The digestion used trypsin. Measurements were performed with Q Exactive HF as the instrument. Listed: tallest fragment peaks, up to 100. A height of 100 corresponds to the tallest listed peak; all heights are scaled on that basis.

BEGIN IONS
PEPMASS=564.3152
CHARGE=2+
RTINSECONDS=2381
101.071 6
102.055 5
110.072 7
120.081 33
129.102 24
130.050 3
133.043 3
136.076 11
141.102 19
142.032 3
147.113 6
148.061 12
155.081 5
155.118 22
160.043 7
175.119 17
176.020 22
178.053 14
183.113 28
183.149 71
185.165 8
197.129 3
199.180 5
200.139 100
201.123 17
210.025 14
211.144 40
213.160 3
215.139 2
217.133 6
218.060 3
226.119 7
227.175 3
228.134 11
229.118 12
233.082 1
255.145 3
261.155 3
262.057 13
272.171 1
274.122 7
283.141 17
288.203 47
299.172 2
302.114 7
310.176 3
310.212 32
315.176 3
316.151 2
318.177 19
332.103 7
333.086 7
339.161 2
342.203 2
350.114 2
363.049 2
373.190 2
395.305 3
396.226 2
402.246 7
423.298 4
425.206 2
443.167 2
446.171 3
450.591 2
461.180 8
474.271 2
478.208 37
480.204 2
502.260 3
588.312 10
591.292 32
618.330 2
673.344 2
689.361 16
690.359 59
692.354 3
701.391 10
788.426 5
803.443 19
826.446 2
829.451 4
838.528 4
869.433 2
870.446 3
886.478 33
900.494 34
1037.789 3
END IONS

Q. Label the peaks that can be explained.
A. 200.14 is a2; 690.36 is y6; 478.21 is y4; 900.49 is y8; 310.21 is internal PIV; 591.29 is y5; 129.10 is y1-18; 803.44 is y7; 318.18 is y3; 228.13 is b2; 461.18 is y4-17; 332.10 is internal C(+57.02)GN; 147.11 is y1; 423.30 is internal IPIV; 133.04 is imm(C(cam)); 261.16 is y2; 373.19 is internal VLC(+57.02)

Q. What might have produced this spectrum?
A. NIPIVLC(+57.02)GNK 0.99

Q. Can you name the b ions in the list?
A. b2.

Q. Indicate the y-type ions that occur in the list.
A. y1, y2, y3, y4, y5, y6, y7 and y8.